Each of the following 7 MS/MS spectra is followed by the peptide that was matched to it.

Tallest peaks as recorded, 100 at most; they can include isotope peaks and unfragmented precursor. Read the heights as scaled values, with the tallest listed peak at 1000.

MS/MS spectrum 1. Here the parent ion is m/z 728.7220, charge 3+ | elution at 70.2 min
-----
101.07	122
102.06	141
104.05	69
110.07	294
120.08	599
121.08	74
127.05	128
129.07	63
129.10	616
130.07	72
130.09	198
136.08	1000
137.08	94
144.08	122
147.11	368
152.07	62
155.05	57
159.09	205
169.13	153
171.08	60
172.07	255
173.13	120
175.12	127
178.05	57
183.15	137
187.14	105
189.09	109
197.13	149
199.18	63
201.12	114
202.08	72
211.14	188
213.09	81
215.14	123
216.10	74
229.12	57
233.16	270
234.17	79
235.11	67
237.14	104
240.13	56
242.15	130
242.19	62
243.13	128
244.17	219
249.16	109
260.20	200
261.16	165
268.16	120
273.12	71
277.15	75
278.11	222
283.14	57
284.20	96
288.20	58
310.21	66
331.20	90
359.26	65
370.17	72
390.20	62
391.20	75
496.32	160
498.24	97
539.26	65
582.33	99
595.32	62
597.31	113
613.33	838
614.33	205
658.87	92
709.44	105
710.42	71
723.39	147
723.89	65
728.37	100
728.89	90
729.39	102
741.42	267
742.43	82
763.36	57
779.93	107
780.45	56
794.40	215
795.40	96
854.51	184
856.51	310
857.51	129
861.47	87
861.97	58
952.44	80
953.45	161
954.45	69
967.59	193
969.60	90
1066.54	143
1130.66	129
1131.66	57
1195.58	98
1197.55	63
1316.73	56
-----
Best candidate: LPVANSPDYGNSLFNVHVLK
Estimated confidence: very high
PTMs: none; Precursor error: +3.0 ppm; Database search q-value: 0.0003; Precursor neutral mass: 2183.144 Da
Peak labels: imm H (110.07), imm F (120.08), imm F isotope (121.08), y1-H2O (129.10), y1-NH3 (130.09), imm Y (136.08), imm Y isotope (137.08), y1 (147.11), a2 (183.15), b2 (211.14), y2-H2O (242.19), y2 (260.20), int(PVA) (268.16), int(ANS) (273.12), b3 (310.21), y3 (359.26), int(ANSP) (370.17), y4 (496.32), int(FNVH) (498.24), b6 (582.33), y6 (709.44), b8 (794.40), b8 isotope (795.40), y7 (856.51), y7 isotope (857.51), y8 (969.60), b12-H2O (1197.55)

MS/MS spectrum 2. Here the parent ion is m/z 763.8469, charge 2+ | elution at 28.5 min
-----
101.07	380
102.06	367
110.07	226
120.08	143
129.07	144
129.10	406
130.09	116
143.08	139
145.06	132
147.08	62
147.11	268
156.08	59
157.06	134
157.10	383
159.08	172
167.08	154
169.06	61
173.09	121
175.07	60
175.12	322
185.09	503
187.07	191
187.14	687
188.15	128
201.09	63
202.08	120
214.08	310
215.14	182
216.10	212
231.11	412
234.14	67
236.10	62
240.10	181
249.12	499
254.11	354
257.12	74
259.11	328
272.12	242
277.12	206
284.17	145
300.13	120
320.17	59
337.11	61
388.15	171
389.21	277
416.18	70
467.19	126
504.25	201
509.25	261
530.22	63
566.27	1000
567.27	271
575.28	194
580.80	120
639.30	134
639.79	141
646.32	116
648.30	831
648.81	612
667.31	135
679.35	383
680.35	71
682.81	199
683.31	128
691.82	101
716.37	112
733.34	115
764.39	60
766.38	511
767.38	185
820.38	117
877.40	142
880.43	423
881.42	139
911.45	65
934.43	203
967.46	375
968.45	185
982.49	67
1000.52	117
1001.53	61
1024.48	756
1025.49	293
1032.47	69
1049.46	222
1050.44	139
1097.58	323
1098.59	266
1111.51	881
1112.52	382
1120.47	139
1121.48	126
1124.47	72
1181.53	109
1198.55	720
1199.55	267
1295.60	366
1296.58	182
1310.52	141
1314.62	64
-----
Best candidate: GSSPSSGSNSLGGNYR
Estimated confidence: very high
PTMs: none; Precursor error: +2.3 ppm; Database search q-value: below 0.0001; Precursor neutral mass: 1525.679 Da
Peak labels: b2 (145.06), y1 (175.12), b3-H2O (214.08), int(SSP-H2O) (254.11), int(SSP) (272.12), b5 (416.18), y4 (509.25), int(PSSGSN) (530.22), y5 (566.27), y5 isotope (567.27), y13-H2O++ (639.30), y13-NH3++ (639.79), y13++ (648.30), y13++ isotope (648.81), y6 (679.35), y14-H2O++ (682.81), y14-H2O++ isotope (683.31), y14++ (691.82), y7 (766.38), y7 isotope (767.38), y8 (880.43), y9 (967.46), y9 isotope (968.45), y10 (1024.48), y11 (1111.51), y11 isotope (1112.52), y12 (1198.55), y12 isotope (1199.55), y13 (1295.60)

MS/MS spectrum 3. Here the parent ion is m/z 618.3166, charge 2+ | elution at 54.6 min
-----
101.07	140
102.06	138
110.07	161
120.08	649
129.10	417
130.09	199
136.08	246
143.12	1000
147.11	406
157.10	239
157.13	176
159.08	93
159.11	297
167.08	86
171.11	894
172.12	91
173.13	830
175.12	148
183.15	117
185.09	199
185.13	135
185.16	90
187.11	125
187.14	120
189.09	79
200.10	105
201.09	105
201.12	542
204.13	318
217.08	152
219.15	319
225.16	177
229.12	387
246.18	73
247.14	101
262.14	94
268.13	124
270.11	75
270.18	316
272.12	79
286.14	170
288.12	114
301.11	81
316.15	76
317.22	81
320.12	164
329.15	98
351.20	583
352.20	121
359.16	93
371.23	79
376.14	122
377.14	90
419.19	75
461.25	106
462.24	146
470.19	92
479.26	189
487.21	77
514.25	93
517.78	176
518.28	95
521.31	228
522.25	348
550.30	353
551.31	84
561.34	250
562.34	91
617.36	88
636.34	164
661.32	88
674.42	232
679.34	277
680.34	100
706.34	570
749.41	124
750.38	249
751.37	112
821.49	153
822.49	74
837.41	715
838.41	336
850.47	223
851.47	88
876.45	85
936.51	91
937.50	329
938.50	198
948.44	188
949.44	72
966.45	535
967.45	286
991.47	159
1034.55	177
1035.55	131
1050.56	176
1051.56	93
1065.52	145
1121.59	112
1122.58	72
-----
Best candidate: GLVESAEAQFGK
Estimated confidence: very high
PTMs: none; Precursor error: -0.6 ppm; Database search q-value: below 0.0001; Precursor neutral mass: 1234.619 Da
Peak labels: imm Q (101.07), imm E (102.06), imm F (120.08), y1-H2O (129.10), y1-NH3 (130.09), a2 (143.12), y1 (147.11), b2 (171.11), b2 isotope (172.12), y2-NH3 (187.11), y2 (204.13), int(ESA-H2O) (270.11), b3 (270.18), int(AEA) (272.12), int(ESA) (288.12), int(VES) (316.15), int(EAQ) (329.15), y3 (351.20), y3 isotope (352.20), int(SAEA) (359.16), y4-H2O (461.25), y4-NH3 (462.24), y4 (479.26), y5 (550.30), y6 (679.34), y6 isotope (680.34), y7 (750.38), y8 (837.41), y8 isotope (838.41), y9-H2O (948.44), y9-H2O isotope (949.44), y9 (966.45), y9 isotope (967.45), y10 (1065.52)

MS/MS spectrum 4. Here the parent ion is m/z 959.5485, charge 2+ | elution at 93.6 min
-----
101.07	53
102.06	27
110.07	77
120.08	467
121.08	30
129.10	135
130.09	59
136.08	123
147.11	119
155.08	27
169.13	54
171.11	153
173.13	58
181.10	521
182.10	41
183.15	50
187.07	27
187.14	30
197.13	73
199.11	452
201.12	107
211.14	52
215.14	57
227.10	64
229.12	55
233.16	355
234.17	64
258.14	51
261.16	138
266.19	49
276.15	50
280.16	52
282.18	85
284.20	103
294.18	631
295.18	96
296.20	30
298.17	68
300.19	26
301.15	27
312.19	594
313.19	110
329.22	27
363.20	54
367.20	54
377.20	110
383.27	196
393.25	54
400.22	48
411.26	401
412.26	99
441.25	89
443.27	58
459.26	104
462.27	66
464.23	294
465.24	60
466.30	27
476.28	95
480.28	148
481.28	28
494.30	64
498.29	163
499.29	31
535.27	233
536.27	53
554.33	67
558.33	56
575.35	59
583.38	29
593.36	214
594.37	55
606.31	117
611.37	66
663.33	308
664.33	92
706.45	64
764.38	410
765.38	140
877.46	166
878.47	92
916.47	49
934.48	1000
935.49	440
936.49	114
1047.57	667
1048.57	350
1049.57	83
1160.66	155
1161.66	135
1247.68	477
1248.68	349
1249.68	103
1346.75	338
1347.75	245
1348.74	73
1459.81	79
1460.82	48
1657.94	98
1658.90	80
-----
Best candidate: FIPTIVSILGLTGAASTEK
Estimated confidence: very high
PTMs: none; Precursor error: +0.1 ppm; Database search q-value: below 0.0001; Precursor neutral mass: 1917.082 Da
Peak labels: imm E (102.06), imm F (120.08), imm F isotope (121.08), y1-H2O (129.10), y1-NH3 (130.09), y1 (147.11), int(LG) (171.11), int(SI-CO) (173.13), int(PT-H2O) (181.10), int(PT-H2O) isotope (182.10), int(IP-CO) (183.15), int(TI-CO) (187.14), int(TI-H2O) (197.13), int(PT) (199.11), int(SI) (201.12), int(IP) (211.14), int(TI) (215.14), a2 (233.16), a2 isotope (234.17), y2-H2O (258.14), b2 (261.16), y2 (276.15), int(IVS-H2O) (282.18), int(ILG) (284.20), int(IPT-H2O) (294.18), int(IPT-H2O) isotope (295.18), int(IVS) (300.19), int(TGAA) (301.15), int(IPT) (312.19), int(IPT) isotope (313.19), y3 (377.20), int(PTIV) (411.26), int(PTIV) isotope (412.26), b4-H2O (441.25), b4 (459.26), y4 (464.23), y4 isotope (465.24), int(PTIVS) (498.29), int(PTIVS) isotope (499.29), y5 (535.27), y5 isotope (536.27), b5-H2O (554.33), y6 (606.31), int(PTIVSI) (611.37), y7 (663.33), y7 isotope (664.33), y8 (764.38), y8 isotope (765.38), y9 (877.46), y9 isotope (878.47), y10-H2O (916.47), y10 (934.48), y10 isotope (935.49), y10 2nd isotope (936.49), y11 (1047.57), y11 isotope (1048.57), y11 2nd isotope (1049.57), y12 (1160.66), y12 isotope (1161.66), y13 (1247.68), y13 isotope (1248.68), y13 2nd isotope (1249.68), y14 (1346.75), y14 isotope (1347.75), y17 (1657.94)

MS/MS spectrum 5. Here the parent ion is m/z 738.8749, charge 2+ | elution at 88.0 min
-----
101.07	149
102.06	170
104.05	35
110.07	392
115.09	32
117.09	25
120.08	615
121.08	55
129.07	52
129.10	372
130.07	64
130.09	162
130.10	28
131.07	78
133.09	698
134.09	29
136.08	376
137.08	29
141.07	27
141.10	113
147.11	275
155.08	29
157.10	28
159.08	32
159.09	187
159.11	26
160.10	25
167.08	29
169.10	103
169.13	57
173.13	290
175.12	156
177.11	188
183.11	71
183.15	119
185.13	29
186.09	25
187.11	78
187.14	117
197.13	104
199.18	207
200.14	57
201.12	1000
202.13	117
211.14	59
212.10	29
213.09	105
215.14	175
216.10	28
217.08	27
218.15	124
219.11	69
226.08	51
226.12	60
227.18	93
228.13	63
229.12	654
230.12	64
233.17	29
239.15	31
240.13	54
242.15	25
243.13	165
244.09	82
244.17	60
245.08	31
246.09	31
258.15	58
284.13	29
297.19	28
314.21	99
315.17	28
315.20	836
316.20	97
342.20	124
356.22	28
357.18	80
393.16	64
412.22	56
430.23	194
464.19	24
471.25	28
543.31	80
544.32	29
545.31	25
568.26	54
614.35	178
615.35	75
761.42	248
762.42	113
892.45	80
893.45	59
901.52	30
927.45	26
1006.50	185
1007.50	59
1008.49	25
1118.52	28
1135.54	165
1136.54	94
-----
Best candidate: DLLENMFALDPAK
Estimated confidence: very high
PTMs: none; Precursor error: +1.5 ppm; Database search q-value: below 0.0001; Precursor neutral mass: 1475.735 Da
Peak labels: imm E (102.06), imm M (104.05), imm F (120.08), imm F isotope (121.08), y1-H2O (129.10), y1-NH3 (130.09), int(PA-CO) (141.10), y1 (147.11), int(PA) (169.10), int(AL) (185.13), int(LL-CO) (199.18), y2-H2O (200.14), a2 (201.12), a2 isotope (202.13), int(DP) (213.09), int(LE-CO) (215.14), int(EN-CO) (216.10), y2 (218.15), int(FA) (219.11), int(EN-H2O) (226.08), int(LL) (227.18), b2 (229.12), b2 isotope (230.12), int(LE) (243.13), int(EN) (244.09), int(NM) (246.09), int(DPA) (284.13), a3 (314.21), y3 (315.20), y3 isotope (316.20), b3 (342.20), int(LLE) (356.22), int(LEN) (357.18), int(NMF) (393.16), y4-H2O (412.22), y4 (430.23), b4 (471.25), y5 (543.31), y5 isotope (544.32), b5-NH3 (568.26), y6 (614.35), y7 (761.42), y7 isotope (762.42), y8 (892.45), y8 isotope (893.45), y9 (1006.50), y10-NH3 (1118.52), y10 (1135.54), y10 isotope (1136.54)

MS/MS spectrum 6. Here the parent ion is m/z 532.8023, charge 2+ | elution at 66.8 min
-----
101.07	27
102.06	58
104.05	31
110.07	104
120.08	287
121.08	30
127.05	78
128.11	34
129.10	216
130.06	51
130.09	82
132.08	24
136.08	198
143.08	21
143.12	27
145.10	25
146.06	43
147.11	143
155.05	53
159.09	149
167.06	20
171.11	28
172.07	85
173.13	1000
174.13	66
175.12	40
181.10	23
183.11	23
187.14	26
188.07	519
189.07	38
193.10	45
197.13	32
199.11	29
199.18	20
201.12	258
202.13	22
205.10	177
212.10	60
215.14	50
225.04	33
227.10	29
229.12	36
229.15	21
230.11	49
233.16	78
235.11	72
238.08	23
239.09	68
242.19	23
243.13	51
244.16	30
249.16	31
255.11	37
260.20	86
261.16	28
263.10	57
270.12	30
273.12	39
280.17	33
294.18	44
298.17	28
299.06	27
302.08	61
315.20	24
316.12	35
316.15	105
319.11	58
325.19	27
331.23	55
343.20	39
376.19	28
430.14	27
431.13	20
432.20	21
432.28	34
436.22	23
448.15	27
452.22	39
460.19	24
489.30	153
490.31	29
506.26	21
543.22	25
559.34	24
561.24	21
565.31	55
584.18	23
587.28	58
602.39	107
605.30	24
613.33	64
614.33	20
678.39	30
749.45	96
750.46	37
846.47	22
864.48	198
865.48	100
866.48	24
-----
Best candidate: SLDFLGTALK
Estimated confidence: very high
PTMs: none; Precursor error: -1.2 ppm; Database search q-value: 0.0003; Precursor neutral mass: 1063.590 Da
Peak labels: imm F (120.08), imm F isotope (121.08), y1-H2O (129.10), y1-NH3 (130.09), y1 (147.11), a2 (173.13), a2 isotope (174.13), b2-H2O (183.11), b2 (201.12), b2 isotope (202.13), int(GTA-H2O) (212.10), int(GTA) (230.11), y2-H2O (242.19), y2 (260.20), b3 (316.15), y3 (331.23), int(LGTA) (343.20), int(LDF) (376.19), y4 (432.28), y5 (489.30), y6 (602.39), y7 (749.45), y7 isotope (750.46), y8-H2O (846.47), y8 (864.48), y8 isotope (865.48), y8 2nd isotope (866.48)

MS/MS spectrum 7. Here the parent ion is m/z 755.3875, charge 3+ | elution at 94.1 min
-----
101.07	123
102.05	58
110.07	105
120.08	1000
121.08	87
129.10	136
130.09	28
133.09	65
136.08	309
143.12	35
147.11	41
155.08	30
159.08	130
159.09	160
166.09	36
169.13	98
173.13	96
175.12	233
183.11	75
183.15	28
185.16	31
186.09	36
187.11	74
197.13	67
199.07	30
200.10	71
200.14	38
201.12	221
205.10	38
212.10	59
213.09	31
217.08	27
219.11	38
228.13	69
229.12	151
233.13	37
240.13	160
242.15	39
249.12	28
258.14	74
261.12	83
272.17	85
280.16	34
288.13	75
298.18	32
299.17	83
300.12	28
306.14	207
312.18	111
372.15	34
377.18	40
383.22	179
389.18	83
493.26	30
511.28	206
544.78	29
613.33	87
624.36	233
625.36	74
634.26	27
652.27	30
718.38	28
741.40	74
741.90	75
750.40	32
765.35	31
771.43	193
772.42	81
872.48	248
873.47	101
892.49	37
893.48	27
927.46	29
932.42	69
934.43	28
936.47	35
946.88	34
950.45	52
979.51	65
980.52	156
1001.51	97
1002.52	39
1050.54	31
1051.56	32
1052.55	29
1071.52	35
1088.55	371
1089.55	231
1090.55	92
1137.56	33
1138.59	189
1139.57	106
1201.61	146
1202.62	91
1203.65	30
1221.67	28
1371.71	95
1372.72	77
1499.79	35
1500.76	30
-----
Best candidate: TGFAQM[+15.9949]IQGLLSETFLQAHR
Estimated confidence: very high
PTMs: oxidation on M6; Precursor error: -0.6 ppm; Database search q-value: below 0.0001; Precursor neutral mass: 2263.141 Da
Peak labels: imm Q (101.07), imm E (102.05), imm H (110.07), imm F (120.08), imm F isotope (121.08), b2 (159.08), int(LS-CO) (173.13), y1 (175.12), int(LS-H2O) (183.11), int(QG) (186.09), int(SE-H2O) (199.07), int(AQ) (200.10), int(LS) (201.12), int(GF) (205.10), int(SE) (217.08), int(FA) (219.11), int(M[+15.9949]I-CO) (233.13), int(IQ) (242.15), int(TF) (249.12), int(M[+15.9949]I) (261.12), b3-H2O (288.13), int(IQG) (299.17), b3 (306.14), y2 (312.18), b4 (377.18), y3 (383.22), int(QM[+15.9949]I) (389.18), y4-H2O (493.26), y4 (511.28), y9++ (544.78), y5 (624.36), y5 isotope (625.36), b6-H2O (634.26), b6 (652.27), y13-H2O++ (741.40), y13-NH3++ (741.90), y13++ (750.40), b7 (765.35), y6 (771.43), y7 (872.48), y7 isotope (873.47), b9-H2O (932.42), b9 (950.45), y8 (1001.51), y8 isotope (1002.52), y9-NH3 (1071.52), y9 (1088.55), y9 isotope (1089.55), y13 (1499.79)

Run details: Species: Drosophila melanogaster. The peptides come from proteins digested with trypsin. Fragmentation: HCD; instrument: Q Exactive.